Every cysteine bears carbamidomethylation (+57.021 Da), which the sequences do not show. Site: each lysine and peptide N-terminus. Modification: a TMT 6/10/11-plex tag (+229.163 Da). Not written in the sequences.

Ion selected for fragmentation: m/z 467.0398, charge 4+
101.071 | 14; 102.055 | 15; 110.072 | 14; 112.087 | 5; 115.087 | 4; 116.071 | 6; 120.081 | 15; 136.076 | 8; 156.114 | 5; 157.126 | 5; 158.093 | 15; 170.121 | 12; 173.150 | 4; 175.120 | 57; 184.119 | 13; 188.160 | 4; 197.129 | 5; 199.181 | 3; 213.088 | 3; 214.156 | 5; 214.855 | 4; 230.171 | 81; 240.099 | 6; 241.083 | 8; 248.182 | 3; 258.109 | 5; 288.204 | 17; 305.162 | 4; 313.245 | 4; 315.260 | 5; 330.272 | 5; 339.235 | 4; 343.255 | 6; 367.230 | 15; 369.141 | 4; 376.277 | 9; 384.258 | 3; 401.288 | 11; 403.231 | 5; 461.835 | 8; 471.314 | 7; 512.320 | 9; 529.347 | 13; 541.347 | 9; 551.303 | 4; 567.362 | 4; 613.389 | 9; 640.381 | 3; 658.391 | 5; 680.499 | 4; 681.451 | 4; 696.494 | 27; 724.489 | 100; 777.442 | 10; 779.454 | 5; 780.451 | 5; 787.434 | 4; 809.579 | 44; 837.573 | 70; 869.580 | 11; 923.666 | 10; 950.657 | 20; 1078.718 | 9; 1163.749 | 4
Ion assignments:
y1 175.120
y2 288.204
y3 401.288
y4 529.347
y5 658.391
y6 787.434
b1 367.230
b1++ 184.119
b2 724.489
b3 837.573
b4 950.657
b5 1078.718
y1-NH3 158.093
y3-NH3 384.258
y4-NH3 512.320
y5-H2O 640.381
a1 339.235
a2 696.494
a3 809.579
internal-QE-H2O 240.099
internal-QE 258.109
immonium Q 101.071
immonium E 102.055
immonium H 110.072
immonium R-NH3 112.087
intact tag 230.171
Peptide: HKLIQEEQILR
Certainty: 99%
Close rivals: none
Modified residues: only the fixed ones
Elemental formula: C78[13C]8H147N21[15N]2O22
Error: +0.0 ppm
Share of listed intensity explained: 72%
Backbone bonds with an ion: 10 of 10
Protein match: Tetratricopeptide repeat protein 17 (TTC17, Q96AE7)
Position in protein: 382-392
Measured neutral mass: 1864.130 Da
Order taken from the database: none

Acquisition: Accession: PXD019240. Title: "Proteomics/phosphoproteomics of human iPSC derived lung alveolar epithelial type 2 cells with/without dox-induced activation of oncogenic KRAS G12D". Biological source: Homo sapiens. Sample details: strain: iPSC line with NKX2-1 GFP and SFTPC tdTomato reporters; material: iPSC-derived alveolar epithelial type 2 cells; genotype: doxycycline-inducible KRAS G12D in AAVS1; extract: whole proteome; tmt mix: doxycycline vs vehicle. Peptides were generated by digestion with trypsin. The measurements were made on Q Exactive HF-X. Fragment peaks have been charge-reduced to 1+ wherever their charge could be determined.